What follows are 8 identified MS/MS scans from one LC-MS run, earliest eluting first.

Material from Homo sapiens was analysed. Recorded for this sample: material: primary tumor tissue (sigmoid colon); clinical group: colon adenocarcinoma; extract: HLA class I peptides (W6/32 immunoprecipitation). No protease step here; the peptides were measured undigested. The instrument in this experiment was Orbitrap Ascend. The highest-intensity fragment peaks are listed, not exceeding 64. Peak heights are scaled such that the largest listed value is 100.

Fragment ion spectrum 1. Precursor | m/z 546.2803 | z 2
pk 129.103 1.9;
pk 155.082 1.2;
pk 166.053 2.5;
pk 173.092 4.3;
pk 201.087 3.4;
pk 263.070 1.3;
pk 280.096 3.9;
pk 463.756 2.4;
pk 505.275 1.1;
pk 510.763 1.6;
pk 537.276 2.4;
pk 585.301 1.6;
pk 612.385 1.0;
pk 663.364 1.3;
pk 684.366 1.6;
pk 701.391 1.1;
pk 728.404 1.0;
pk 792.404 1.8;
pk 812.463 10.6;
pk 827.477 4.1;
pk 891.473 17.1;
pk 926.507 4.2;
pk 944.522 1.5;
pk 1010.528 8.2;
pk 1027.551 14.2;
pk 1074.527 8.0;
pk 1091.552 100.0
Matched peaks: 166.05 y1 +M[+15.9949], 280.10 y2 +N, 663.36 y5 +RVK, 792.40 y6 +E, 891.47 y7 +V, 510.76 y8++ +E, 201.09 b2 +AE, 585.30 b5 +VER, 684.37 b6 +V, 812.46 b7 +K, 926.51 b8 +N, 463.76 b8++, 263.07 y2-NH3, 728.40 y6-CH4SO, 827.48 y7-CH4SO, 173.09 a2, 537.28 prec-H2O++, 1091.55 prec
Top candidate: AEVERVKNM[+15.9949]
Assignment confidence: very high
Formula: C44H78N14O16S
Protein's organism: Homo sapiens

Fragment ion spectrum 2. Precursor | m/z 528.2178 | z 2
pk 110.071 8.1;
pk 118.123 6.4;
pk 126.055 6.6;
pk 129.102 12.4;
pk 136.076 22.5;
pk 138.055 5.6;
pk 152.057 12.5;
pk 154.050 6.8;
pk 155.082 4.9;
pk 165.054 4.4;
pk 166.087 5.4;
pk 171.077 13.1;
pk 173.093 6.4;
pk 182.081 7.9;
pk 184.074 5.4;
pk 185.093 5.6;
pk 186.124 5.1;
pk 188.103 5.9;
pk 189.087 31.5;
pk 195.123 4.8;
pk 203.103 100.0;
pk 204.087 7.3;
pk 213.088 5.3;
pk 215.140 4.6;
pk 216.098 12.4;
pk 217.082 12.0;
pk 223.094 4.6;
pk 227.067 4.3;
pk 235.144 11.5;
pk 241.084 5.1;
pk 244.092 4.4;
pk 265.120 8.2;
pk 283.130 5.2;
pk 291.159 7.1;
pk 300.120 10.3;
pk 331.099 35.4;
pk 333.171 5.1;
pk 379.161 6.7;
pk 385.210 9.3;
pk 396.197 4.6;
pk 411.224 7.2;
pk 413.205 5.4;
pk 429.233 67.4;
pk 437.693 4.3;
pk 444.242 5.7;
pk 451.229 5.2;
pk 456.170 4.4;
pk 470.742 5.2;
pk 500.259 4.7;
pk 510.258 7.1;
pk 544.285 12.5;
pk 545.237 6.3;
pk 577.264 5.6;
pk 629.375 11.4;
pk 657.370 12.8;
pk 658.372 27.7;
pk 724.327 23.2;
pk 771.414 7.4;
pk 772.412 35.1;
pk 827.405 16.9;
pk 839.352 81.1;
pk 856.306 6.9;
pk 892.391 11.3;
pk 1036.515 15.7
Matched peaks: 166.09 y1 +F, 451.23 y3 +RE, 724.33 y6 +GSE, 839.35 y7 +D, 217.08 b2 +SE, 189.09 a2
Top candidate: SEDGSEREF
Assignment confidence: high
Formula: C42H62N12O20
Protein's organism: Homo sapiens

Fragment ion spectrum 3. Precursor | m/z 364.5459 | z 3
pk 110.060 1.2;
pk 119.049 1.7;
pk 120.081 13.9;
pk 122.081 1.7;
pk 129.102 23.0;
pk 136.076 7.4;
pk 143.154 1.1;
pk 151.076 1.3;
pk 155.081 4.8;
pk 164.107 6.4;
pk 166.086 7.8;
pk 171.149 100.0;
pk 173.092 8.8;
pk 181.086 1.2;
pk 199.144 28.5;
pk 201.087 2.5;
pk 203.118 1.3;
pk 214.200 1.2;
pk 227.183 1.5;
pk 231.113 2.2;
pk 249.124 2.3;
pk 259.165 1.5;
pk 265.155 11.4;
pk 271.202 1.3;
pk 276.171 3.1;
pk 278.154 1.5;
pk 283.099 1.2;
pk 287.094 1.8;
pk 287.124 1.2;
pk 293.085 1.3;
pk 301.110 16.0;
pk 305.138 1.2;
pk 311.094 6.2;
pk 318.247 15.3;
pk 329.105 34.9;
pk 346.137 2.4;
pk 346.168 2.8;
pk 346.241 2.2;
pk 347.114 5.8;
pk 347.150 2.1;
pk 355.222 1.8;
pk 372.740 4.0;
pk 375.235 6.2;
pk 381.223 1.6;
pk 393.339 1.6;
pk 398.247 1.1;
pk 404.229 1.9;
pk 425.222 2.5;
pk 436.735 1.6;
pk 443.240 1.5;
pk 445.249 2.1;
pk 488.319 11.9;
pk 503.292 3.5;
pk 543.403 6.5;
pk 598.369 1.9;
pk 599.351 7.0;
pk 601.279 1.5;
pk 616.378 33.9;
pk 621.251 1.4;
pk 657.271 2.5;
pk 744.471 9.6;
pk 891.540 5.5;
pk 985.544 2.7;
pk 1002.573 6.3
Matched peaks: 375.24 y3 +RSI, 488.32 y4 +I, 616.38 y5 +Q, 744.47 y6 +K, 372.74 y6++, 891.54 y7 +F, 201.09 b2 +AE, 598.37 y5-H2O, 599.35 y5-NH3, 1002.57 y8-H2O, 173.09 a2, 398.25 internal QIR, 404.23 internal FKQ, 120.08 immonium F
Top candidate: AEFKQIRSI
Assignment confidence: very high
Formula: C49H82N14O14
Protein's organism: Homo sapiens

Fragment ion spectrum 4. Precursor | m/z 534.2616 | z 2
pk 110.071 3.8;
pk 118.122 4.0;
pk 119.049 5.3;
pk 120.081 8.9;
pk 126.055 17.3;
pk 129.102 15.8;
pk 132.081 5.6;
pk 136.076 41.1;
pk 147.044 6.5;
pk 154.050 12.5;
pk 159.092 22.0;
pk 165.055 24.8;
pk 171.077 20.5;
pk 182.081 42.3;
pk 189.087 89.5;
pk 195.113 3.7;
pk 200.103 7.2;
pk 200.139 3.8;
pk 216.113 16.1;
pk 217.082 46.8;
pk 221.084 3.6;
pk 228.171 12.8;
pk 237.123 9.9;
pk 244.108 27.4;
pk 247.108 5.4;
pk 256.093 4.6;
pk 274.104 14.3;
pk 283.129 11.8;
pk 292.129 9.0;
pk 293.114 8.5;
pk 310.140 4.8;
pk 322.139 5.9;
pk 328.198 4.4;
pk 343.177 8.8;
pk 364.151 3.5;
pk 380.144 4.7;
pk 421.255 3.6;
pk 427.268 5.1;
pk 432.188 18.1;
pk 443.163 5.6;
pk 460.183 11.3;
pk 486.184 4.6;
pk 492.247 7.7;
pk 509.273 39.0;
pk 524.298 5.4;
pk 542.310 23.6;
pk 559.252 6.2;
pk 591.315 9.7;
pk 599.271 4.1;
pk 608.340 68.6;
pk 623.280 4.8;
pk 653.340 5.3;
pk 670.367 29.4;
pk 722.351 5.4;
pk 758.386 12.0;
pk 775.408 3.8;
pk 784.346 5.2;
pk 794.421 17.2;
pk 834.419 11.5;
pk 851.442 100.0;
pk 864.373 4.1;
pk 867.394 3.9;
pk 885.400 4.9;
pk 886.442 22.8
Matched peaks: 182.08 y1 +Y, 310.14 y2 +Q, 509.27 y4 +KA, 608.34 y5 +V, 794.42 y6 +W, 851.44 y7 +G, 217.08 b2 +SE, 274.10 b3 +G, 460.18 b4 +W, 559.25 b5 +V, 758.39 b7 +KA, 886.44 b8 +Q, 292.13 y2-H2O, 293.11 y2-NH3, 364.15 y3-NH3, 492.25 y4-NH3, 591.32 y5-NH3, 834.42 y7-NH3, 256.09 b3-H2O, 189.09 a2, 432.19 a4, 200.10 internal AQ, 200.14 internal KA, 216.11 internal GW-CO, 228.17 internal VK, 244.11 internal GW, 328.20 internal KAQ, 343.18 internal GWV, 427.27 internal VKAQ, 136.08 immonium Y, 159.09 immonium W
Top candidate: SEGWVKAQY
Assignment confidence: very high
Formula: C49H70N12O15
Protein's organism: Homo sapiens

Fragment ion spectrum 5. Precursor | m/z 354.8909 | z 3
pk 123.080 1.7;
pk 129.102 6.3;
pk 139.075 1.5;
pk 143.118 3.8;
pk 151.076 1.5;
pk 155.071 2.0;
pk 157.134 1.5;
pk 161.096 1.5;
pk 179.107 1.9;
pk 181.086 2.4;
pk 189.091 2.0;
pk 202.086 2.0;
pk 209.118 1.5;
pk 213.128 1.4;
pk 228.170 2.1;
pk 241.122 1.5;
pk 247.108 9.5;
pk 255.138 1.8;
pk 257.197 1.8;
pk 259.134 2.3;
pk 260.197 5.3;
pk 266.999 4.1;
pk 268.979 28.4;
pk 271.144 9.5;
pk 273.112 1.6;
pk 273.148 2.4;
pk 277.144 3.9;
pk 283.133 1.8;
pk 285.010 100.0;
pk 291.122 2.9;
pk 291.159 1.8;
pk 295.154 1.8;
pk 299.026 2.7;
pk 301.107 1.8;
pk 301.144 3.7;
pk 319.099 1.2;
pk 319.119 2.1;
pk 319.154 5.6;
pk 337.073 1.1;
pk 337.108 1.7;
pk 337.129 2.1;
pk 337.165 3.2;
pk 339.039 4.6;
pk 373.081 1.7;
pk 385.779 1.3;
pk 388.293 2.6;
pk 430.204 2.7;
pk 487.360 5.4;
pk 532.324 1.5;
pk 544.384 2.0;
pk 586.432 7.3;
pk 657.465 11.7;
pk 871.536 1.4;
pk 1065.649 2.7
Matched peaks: 260.20 y2 +KL, 388.29 y3 +K, 487.36 y4 +V, 586.43 y5 +V, 657.47 y6 +A, 385.78 y7++ +I
Top candidate: EYIAVVKKL
Assignment confidence: high
Formula: C51H87N11O13
Protein's organism: Homo sapiens

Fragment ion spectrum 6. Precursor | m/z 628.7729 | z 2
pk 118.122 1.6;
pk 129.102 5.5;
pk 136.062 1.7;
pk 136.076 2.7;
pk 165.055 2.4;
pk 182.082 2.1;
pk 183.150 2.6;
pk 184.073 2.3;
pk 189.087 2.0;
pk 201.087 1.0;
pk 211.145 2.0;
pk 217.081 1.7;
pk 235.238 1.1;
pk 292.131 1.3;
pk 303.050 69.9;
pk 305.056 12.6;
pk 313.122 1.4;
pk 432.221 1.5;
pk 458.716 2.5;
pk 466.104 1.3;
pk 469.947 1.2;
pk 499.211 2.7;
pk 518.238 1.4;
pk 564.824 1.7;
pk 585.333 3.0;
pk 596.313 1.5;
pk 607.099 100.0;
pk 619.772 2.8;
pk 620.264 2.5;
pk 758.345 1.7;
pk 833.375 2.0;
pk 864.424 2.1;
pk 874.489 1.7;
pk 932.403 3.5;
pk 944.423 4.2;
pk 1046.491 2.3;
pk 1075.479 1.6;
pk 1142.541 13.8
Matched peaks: 182.08 y1 +Y, 313.12 y2 +M, 217.08 b2 +SE, 758.35 b6, 944.42 b7 +W, 189.09 a2, 619.77 prec-H2O++, 620.26 prec-NH3++, 136.08 immonium Y
Top candidate: SEEQRQWMY
Assignment confidence: high
Formula: C54H77N15O18S
Protein's organism: Homo sapiens

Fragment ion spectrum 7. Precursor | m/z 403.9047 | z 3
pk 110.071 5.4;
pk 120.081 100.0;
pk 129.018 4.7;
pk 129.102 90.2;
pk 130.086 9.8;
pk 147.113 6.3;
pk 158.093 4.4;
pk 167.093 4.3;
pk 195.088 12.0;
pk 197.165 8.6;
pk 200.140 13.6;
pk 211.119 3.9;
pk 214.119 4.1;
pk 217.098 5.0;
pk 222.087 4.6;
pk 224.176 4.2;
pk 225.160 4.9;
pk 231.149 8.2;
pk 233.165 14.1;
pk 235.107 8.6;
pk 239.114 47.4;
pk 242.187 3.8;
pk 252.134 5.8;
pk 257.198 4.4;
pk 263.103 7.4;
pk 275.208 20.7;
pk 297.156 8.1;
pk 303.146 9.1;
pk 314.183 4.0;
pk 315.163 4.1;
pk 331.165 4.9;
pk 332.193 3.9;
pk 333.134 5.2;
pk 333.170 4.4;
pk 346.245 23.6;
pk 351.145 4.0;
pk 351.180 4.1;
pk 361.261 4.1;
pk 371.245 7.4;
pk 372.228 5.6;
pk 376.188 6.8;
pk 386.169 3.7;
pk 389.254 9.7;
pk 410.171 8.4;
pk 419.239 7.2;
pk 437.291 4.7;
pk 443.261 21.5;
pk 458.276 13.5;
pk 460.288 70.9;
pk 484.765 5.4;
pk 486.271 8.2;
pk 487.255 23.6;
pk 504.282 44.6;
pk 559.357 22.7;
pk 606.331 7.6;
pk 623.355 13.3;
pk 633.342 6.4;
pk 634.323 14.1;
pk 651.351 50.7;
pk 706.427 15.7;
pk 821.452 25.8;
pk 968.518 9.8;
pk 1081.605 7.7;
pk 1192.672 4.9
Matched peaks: 147.11 y1 +K, 275.21 y2 +K, 346.25 y3 +A, 460.29 y4 +N, 559.36 y5 +V, 706.43 y6 +F, 821.45 y7 +D, 968.52 y8 +F, 484.77 y8++, 1081.61 y9 +L, 242.19 b2 +KL, 389.25 b3 +F, 504.28 b4 +D, 651.35 b5 +F, 129.10 y1-H2O, 130.09 y1-NH3, 257.20 y2-H2O, 443.26 y4-NH3, 224.18 b2-H2O, 225.16 b2-NH3, 371.25 b3-H2O, 372.23 b3-NH3, 486.27 b4-H2O, 487.26 b4-NH3, 633.34 b5-H2O, 634.32 b5-NH3, 361.26 a3, 623.36 a5, 200.14 internal AK, 214.12 internal VN, 235.11 internal FD-CO, 263.10 internal FD, 314.18 internal NAK, 376.19 internal LFD, 410.17 internal FDF, 120.08 immonium F
Top candidate: KLFDFVNAKK
Assignment confidence: very high
Formula: C58H92N14O14
Protein's organism: Homo sapiens

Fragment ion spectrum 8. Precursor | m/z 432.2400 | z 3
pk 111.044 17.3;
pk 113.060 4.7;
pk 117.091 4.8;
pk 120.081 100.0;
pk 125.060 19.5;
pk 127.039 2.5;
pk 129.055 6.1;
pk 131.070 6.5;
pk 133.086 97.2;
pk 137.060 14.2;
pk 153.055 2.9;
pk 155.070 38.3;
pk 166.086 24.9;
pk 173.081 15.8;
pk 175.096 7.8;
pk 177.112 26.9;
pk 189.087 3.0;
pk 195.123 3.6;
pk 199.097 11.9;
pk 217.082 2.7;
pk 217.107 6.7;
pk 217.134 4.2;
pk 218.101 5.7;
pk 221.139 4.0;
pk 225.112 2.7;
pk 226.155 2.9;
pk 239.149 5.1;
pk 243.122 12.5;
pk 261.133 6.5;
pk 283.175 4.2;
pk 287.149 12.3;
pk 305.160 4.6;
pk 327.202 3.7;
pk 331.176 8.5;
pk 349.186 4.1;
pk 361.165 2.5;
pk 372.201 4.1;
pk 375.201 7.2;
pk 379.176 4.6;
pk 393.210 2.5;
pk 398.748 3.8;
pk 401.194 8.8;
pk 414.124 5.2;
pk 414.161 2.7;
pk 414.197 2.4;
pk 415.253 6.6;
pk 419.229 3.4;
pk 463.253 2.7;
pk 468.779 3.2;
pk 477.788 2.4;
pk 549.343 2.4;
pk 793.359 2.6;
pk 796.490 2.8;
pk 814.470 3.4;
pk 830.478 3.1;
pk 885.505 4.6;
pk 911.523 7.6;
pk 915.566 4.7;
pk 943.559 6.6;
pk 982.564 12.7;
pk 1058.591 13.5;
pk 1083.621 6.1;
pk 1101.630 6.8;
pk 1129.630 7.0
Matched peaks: 166.09 y1 +F, 830.48 b7, 943.56 b8 +L, 1058.59 b9 +D, 1129.63 b10 +A, 217.13 a2, 915.57 a8, 1101.63 a10, 120.08 immonium F
Top candidate: FPKKISELDAF
Assignment confidence: high
Formula: C62H95N13O17
Protein's organism: Homo sapiens